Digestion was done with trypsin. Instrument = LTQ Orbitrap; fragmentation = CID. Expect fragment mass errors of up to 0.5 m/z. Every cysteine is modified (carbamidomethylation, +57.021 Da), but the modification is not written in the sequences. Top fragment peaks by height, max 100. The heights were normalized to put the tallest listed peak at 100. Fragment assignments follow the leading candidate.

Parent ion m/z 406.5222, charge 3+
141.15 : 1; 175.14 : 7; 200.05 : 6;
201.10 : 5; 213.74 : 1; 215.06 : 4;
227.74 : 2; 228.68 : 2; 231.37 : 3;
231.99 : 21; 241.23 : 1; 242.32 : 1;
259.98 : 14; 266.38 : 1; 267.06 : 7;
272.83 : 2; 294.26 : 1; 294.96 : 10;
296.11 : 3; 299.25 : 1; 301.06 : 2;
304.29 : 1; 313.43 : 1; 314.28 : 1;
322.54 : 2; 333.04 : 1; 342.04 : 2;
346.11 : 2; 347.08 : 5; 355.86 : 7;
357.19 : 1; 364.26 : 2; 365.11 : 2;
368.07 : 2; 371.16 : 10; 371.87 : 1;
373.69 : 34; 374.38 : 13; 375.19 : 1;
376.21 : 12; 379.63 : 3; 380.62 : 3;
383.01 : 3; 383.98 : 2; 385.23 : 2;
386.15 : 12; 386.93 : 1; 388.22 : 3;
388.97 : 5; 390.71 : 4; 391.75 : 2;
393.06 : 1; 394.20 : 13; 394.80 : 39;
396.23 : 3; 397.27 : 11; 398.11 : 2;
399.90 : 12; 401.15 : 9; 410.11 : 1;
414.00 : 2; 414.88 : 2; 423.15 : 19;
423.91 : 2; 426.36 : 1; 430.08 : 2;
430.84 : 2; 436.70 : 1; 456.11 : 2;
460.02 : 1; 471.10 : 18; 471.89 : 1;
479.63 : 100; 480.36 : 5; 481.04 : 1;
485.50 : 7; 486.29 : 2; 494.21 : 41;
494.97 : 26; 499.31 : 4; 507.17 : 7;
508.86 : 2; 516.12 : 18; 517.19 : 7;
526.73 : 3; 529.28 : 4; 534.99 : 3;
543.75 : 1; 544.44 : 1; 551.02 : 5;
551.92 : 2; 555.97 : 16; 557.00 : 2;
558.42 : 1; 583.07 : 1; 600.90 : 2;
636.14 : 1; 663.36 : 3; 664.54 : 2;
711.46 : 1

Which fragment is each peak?
175.14 = y1 | 376.21 = y3 | 507.17 = y4 | 423.15 = y7^2 | 479.63 = y8^2 | 529.28 = y9^2 | 259.98 = b2 | 231.99 = a2

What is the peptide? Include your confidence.
1. CVLSNHMSNR, confident

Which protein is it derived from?
Putative protease (C8U37_103151, A0A2T5IPK9), residues 180 to 189.